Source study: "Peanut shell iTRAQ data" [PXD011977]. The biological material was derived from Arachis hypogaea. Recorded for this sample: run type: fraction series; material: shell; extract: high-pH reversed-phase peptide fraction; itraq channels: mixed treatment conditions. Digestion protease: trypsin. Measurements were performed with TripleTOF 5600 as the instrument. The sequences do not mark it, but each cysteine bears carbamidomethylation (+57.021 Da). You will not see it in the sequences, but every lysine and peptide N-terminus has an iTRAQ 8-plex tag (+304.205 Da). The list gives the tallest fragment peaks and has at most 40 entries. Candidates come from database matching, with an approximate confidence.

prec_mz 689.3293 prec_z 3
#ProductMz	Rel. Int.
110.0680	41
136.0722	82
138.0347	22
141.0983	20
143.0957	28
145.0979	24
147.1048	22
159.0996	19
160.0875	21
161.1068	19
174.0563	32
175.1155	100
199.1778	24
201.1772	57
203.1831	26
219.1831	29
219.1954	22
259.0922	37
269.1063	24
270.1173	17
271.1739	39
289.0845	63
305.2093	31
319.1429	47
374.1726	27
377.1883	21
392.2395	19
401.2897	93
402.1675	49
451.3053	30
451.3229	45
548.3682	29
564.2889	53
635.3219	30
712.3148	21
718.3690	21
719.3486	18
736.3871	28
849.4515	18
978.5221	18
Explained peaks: 564.2889 [b(3)] | 319.1429 [y(2)] | 305.2093 [whole tag] | 635.3219 [b(4)] | 736.3871 [b(5)] | 718.3690 [b(5)-H2O] | 712.3148 [y(5)] | 392.2395 [b(1)] | 849.4515 [b(6)] | 978.5221 [b(7)]
Peptide call: SGDATIEYNVYVMHY (very strong, 99%)
PTMs: only the fixed ones | Molecular formula: C86[13C]7H136N21[15N]O29S | Share of listed intensity explained: 21% | Bond coverage: 8 of 14 | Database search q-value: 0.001 | Protein match: Dirigent protein (Ahy_A02g006538, A0A445EAP9) | Organism: Arachis hypogaea | Measured neutral mass: 2064.966 Da | Order not shown by the fragments: G2-D3, Y8-V10, Y11-M13, H14-Y15